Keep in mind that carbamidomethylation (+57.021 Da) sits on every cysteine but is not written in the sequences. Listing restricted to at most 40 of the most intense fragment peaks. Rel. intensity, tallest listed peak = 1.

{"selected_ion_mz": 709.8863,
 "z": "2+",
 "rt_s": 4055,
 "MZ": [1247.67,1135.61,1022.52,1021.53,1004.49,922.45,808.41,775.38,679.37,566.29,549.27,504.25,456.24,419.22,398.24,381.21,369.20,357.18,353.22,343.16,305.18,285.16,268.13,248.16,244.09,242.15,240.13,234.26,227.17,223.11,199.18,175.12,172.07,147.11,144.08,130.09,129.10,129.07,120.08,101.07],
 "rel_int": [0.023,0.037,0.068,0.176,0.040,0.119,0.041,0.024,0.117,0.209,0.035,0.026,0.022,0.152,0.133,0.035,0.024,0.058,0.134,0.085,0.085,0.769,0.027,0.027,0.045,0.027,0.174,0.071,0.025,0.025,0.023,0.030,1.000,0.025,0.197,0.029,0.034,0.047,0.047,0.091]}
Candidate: (carb)-QLIVNEIFNGTK
Confidence: 99%
Mods: carbamylation on the N-terminus; Calculated monoisotopic mass: 1417.7565 Da; Error: +1.1 ppm; Matched intensity: 83%; Backbone bonds with an ion: 11 of 11; Protein's organism: Homo sapiens; Neutral mass: 1417.758 Da; Residues the ladder does not order: none
Identified fragments: {"172.07": "b1", "285.16": "b2", "566.29": "y5", "144.08": "a1", "1021.53": "y9", "419.22": "y4", "398.24": "b3", "922.45": "y8", "679.37": "y6", "101.07": "Imm-Q", "343.16": "internal VNE", "305.18": "y3", "120.08": "Imm-F", "244.09": "internal NE", "808.41": "y7", "1004.49": "y9-NH3", "549.27": "y5-NH3", "381.21": "b3-NH3", "129.10": "y1-H2O", "130.09": "y1-NH3", "268.13": "b2-NH3", "248.16": "y2", "504.25": "internal NEIF", "227.17": "internal LI", "147.11": "y1", "199.18": "internal LI-CO", "456.24": "internal IVNE"}

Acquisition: This one is from Homo sapiens. Recorded for this sample: material: lung tissue; clinical group: lung squamous cell carcinoma tumor; method: label-free LC-MS/MS, Q Exactive, basic reversed-phase fractionation; fraction: bRPLC fraction 06. Fragmentation: HCD.